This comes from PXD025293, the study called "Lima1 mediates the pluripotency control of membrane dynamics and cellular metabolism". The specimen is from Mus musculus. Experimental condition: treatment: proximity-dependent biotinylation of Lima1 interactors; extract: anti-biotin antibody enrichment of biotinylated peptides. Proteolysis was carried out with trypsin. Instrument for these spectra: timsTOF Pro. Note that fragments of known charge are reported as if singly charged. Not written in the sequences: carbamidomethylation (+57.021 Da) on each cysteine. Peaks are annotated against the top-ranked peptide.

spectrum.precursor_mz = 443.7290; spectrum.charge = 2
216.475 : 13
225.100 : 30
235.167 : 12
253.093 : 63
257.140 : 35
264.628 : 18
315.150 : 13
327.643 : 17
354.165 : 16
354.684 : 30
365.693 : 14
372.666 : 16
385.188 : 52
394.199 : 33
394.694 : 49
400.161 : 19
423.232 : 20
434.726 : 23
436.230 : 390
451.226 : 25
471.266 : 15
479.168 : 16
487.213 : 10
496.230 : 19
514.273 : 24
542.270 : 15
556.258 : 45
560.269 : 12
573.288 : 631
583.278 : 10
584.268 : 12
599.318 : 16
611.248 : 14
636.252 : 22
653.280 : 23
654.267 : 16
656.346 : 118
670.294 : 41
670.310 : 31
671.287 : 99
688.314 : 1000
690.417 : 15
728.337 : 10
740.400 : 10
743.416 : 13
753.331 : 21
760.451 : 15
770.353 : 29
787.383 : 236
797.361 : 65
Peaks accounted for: 436.230: y3 +FNR, 573.288: y4 +H, 688.314: y5 +D, 787.383: y6 +V, 394.199: y6²⁺, 451.226: b4, 556.258: y4-NH3, 670.310: y5-H2O, 671.287: y5-NH3, 770.353: y6-NH3, 385.188: y6-H2O²⁺, 423.232: a4, 434.726: precursor-H2O²⁺, 225.100: DH-CO internal, 253.093: DH internal, 400.161: DHF internal
Matches:
- VVDHFNR 0.98
Mods: none
Molecular formula: C39H59N13O11
Error: -2.5 ppm
Explained intensity: 78%
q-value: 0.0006
Source protein: 26S proteasome non-ATPase regulatory subunit 7 (Psmd7, P26516)
Residues: 19-25
Precursor neutral mass: 885.443 Da
Cleavage: one end was not made by the enzyme
Residues whose order the peaks leave open: F5-R7